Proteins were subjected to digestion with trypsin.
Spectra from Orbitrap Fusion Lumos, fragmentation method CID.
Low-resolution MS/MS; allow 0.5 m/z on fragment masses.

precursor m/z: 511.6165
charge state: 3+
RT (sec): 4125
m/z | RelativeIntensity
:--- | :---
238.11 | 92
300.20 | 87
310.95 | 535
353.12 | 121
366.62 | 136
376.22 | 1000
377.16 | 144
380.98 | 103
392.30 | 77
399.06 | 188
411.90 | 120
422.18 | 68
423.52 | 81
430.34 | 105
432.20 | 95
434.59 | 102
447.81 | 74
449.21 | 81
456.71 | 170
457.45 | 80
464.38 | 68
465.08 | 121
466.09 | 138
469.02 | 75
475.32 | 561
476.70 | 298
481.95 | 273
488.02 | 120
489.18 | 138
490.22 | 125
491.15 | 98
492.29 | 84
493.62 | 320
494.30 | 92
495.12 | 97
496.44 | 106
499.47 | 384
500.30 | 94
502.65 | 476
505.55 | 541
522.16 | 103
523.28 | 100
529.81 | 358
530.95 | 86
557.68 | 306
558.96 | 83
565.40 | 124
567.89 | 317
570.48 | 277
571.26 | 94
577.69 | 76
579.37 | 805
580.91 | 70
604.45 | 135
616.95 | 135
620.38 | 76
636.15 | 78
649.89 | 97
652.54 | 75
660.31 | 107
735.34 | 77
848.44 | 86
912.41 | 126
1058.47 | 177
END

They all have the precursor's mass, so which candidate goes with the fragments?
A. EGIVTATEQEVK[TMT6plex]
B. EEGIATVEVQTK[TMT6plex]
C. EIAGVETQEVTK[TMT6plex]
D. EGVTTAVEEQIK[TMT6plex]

A, peptide EGIVTATEQEVK[TMT6plex]. Totals of matched b and y ions: 13 for A, 3 for B, 2 for C and 6 for D.

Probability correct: 99%
Fragment matches: y1 = 376.22 | b11(2+) = 579.37 | y2 = 475.32 | precursor-H2O(3+) = 505.55 | b10(2+) = 529.81 | y8(2+) = 567.89 | b11-H2O(2+) = 570.48 | y6(2+) = 481.95 | b4 = 399.06 | b10 = 1058.47 | y1 iso1 = 377.16 | y3 = 604.45 | y2(2+) = 238.11 | b3 = 300.20 | y8-H2O(2+) = 558.96 | y2-H2O = 457.45 | b8-H2O(2+) = 392.30